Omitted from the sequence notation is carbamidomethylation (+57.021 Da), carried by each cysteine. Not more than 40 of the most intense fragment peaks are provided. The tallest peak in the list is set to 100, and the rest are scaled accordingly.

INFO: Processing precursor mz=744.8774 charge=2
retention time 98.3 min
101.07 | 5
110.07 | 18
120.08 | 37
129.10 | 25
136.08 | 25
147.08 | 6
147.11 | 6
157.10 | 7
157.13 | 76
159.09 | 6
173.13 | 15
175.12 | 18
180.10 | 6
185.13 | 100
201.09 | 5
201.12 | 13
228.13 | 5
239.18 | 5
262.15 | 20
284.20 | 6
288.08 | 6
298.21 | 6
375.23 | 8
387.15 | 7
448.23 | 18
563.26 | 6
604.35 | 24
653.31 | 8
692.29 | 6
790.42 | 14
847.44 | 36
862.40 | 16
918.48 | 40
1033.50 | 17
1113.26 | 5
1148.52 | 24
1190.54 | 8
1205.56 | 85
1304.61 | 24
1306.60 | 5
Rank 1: ALVGN(+0.98)DAGWTQISR
Confidence in the match: high
Could also be: -
Share of listed intensity explained: 75% | Backbone bonds with an ion: 11 of 13 | Taxon: Homo sapiens | Measured neutral mass: 1487.740 Da
Ions assigned: y1+ +R = 175.12 | y2+ +S = 262.15 | y3+ +I = 375.23 | y5+ +TQ = 604.35 | y6+ +W = 790.42 | y7+ +G = 847.44 | y8+ +A = 918.48 | y9+ +D = 1033.50 | y10+ +N(+0.98) = 1148.52 | y11+ +G = 1205.56 | y12+ +V = 1304.61 | b2+ +AL = 185.13 | b3+ +V = 284.20 | a2+ = 157.13 | VG-CO internal = 129.10 | VG internal = 157.10 | IS-CO internal = 173.13 | IS internal = 201.12 | GN(+0.98)D internal = 288.08 | VGN(+0.98)D internal = 387.15 | Q immonium = 101.07 | W immonium = 159.09

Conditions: In terms of species, the sample is from Homo sapiens. Sample details: method: Q Exactive, LC-MS/MS. Ions fragmented via HCD.